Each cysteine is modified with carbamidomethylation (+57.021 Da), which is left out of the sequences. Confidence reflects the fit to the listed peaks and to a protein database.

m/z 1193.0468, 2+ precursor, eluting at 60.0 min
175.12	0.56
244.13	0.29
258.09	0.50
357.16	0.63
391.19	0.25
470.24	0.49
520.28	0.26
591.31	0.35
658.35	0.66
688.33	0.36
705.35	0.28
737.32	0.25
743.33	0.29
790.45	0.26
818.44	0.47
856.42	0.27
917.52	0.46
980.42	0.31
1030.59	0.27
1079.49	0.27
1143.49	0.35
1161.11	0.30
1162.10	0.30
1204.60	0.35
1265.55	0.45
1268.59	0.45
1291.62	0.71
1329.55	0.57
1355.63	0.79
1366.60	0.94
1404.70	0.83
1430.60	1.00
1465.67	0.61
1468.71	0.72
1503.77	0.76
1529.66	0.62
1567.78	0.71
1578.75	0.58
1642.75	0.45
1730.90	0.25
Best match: LADSPCVLVTGEYGWTANM[+15.9949]ER, 90%
Monoisotopic mass: 2384.0777 Da | Precursor mass error: +0.6 ppm | Explained intensity: 43% | Backbone bonds with an ion: 8 of 20 | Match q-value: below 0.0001 | Species: Phaeodactylum tricornutum | Precursor neutral mass: 2384.079 Da
Ions assigned:
175.12	0.56 [y1]
244.13	0.29 [none]
258.09	0.50 [none]
357.16	0.63 [internal PCV]
391.19	0.25 [none]
470.24	0.49 [internal PCVL]
520.28	0.26 [none]
591.31	0.35 [none]
658.35	0.66 [none]
688.33	0.36 [none]
705.35	0.28 [none]
737.32	0.25 [y6]
743.33	0.29 [none]
790.45	0.26 [none]
818.44	0.47 [none]
856.42	0.27 [b8]
917.52	0.46 [none]
980.42	0.31 [y8]
1030.59	0.27 [none]
1079.49	0.27 [y9-CH4SO]
1143.49	0.35 [y9]
1161.11	0.30 [none]
1162.10	0.30 [none]
1204.60	0.35 [none]
1265.55	0.45 [y11-CH4SO]
1268.59	0.45 [none]
1291.62	0.71 [none]
1329.55	0.57 [y11]
1355.63	0.79 [none]
1366.60	0.94 [y12-CH4SO]
1404.70	0.83 [none]
1430.60	1.00 [y12]
1465.67	0.61 [y13-CH4SO]
1468.71	0.72 [none]
1503.77	0.76 [none]
1529.66	0.62 [y13]
1567.78	0.71 [none]
1578.75	0.58 [y14-CH4SO]
1642.75	0.45 [y14]
1730.90	0.25 [none]

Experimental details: Species of origin: Phaeodactylum tricornutum. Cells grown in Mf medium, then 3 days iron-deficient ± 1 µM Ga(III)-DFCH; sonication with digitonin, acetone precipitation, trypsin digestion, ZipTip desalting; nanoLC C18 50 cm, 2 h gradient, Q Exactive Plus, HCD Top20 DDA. Digestion enzyme: trypsin. Tandem mass spectra were obtained on Q Exactive Plus.